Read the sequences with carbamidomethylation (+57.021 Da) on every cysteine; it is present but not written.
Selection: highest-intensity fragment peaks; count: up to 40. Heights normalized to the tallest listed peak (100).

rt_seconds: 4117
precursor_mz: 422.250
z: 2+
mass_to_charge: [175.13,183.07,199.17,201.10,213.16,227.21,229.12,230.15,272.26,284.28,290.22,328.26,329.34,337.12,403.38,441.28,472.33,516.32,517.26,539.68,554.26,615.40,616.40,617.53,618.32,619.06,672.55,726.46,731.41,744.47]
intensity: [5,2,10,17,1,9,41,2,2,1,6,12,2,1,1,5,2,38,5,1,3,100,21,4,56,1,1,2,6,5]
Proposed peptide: VEVLIDR
Est. probability: 0.99
Chemical formula: C37H66N10O12 | Intensity explained: 72% | Backbone bonds with an ion: 6 of 6
Assigned peaks: y1+ = 175.13, a2+ = 201.10, b2+ = 229.12, y2+ = 290.22, b3+ = 328.26, b4+ = 441.28, y4+ = 516.32, y4+ iso1 = 517.26, b5+ = 554.26, y5+ = 615.40, y5+ iso1 = 616.40, y6-H2O+ = 726.46, y6+ = 744.47

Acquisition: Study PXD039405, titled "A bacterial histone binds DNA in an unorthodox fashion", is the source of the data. Sample details: organism: Bdellovibrio bacteriovorus; material: cells; extract: sucrose gradient top fraction (soluble cytosolic proteins); method: LTQ Orbitrap Velos, CID, 120 min stepped gradient. Peptides were generated by digestion with trypsin. Spectra were acquired by CID fragmentation. Fragments were measured at unit resolution, so match them within 0.5 m/z.